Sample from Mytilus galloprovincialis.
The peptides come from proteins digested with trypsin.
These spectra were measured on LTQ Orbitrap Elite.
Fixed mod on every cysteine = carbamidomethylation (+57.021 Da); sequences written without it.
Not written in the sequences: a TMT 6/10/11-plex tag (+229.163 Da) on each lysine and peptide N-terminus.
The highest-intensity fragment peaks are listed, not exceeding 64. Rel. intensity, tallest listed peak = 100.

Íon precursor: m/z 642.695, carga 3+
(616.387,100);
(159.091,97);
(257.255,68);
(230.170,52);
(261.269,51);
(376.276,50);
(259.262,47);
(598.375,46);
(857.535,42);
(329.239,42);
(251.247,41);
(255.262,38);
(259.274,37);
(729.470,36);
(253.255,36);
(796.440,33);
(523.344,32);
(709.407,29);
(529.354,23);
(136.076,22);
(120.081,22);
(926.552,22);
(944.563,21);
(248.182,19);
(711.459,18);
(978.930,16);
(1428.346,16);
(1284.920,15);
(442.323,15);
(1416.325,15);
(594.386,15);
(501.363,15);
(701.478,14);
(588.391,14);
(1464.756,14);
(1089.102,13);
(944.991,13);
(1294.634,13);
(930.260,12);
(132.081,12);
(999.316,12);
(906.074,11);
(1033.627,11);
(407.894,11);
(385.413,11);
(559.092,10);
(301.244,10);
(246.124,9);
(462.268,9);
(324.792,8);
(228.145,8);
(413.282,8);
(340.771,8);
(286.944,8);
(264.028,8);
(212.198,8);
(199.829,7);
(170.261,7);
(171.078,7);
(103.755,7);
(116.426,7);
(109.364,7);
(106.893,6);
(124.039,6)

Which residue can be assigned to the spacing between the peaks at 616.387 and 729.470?
A gap of 113.083 fits leucine or isoleucine (L/I), residue mass 113.084.

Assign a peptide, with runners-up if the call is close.
- VLSSIQSWSDAFK [99%]

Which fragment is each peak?
b4+ at 616.387; immonium W at 159.091; whole tag at 230.170; y1+ at 376.276; b4-H2O+ at 598.375; b6+ at 857.535; b1+ at 329.239; b5+ at 729.470; y5+ at 796.440; y2+ at 523.344; y4+ at 709.407; b3+ at 529.354; immonium F at 120.081; b7-H2O+ at 926.552; b7+ at 944.563; b5-H2O+ at 711.459; b2+ at 442.323; y3+ at 594.386; a3+ at 501.363; a5+ at 701.478; a4+ at 588.391; a1+ at 301.244

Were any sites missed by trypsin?
Missed sites: 0.

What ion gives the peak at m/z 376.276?
Assignment for m/z 376.276: y1+, i.e. the last residue (K), charge 1+.